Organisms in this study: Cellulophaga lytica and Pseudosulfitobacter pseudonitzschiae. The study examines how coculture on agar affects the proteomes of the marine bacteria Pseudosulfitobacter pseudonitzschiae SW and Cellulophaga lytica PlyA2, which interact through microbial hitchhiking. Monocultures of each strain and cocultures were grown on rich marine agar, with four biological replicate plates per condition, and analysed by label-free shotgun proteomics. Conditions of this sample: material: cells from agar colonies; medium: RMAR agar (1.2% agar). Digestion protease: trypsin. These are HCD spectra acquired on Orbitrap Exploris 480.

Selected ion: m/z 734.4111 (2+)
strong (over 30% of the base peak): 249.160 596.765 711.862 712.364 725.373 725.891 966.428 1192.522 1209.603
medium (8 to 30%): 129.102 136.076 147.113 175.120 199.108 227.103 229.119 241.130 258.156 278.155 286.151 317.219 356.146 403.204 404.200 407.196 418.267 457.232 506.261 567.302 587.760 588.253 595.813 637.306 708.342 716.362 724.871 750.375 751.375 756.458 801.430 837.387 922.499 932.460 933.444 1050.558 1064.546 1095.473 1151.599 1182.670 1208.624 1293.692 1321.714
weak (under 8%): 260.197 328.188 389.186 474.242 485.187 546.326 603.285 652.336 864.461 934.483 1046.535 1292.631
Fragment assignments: 147.113 is y1; 260.197 is y2; 317.219 is y3; 418.267 is y4; 546.326 is y5; 756.458 is y7; 1182.670 is y11; 286.151 is b2; 712.364 is b6; 922.499 is b8; 1050.558 is b9; 1151.599 is b10; 1208.624 is b11; 1321.714 is b12; 129.102 is y1-H2O; 1293.692 is y12-H2O; 567.302 is b10-H2O++; 595.813 is b11-H2O++; 258.156 is a2; 725.891 is prec-NH3++
Best match: REPVTEPLQTGIK
Probability correct: 0.99
Modified residues: none | Precursor mass error: -1.1 ppm | Explained intensity: 32% | Bonds covered: 7 of 12 | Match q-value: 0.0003